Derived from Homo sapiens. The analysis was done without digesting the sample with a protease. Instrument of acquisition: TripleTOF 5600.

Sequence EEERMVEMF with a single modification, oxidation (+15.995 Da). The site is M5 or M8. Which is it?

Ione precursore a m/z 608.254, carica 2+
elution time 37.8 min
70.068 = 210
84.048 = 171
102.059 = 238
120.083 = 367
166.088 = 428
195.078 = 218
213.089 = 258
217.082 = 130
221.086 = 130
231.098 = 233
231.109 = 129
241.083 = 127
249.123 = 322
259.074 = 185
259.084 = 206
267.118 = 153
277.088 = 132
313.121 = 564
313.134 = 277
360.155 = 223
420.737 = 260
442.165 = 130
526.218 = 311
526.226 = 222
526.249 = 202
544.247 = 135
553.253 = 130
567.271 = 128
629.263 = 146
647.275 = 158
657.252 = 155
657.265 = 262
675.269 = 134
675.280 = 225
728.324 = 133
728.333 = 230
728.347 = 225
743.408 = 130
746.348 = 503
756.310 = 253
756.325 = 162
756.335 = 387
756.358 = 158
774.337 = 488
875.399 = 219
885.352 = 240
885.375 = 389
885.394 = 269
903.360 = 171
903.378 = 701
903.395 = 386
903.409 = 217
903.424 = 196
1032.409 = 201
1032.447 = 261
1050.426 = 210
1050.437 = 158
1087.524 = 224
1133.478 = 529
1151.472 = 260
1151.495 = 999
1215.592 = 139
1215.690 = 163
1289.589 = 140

Supporting ion data: y2 at 313.121, b6 at 774.337 and b7 at 903.395. Fit: M8, not M5. The answer is M8, corresponding to EEERMVEM(+15.99)F.

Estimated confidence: 99%
Assignments: [(166.09, "y1"), (313.12, "y2"), (442.17, "y3"), (544.25, "b4"), (675.28, "b5"), (774.34, "b6"), (903.40, "b7"), (1050.43, "b8"), (249.12, "y2-CH4SO"), (241.08, "b2-H2O"), (526.23, "b4-H2O"), (657.27, "b5-H2O"), (756.34, "b6-H2O"), (885.38, "b7-H2O"), (1032.41, "b8-H2O"), (231.10, "a2"), (746.35, "a6"), (875.40, "a7"), (120.08, "F immonium")]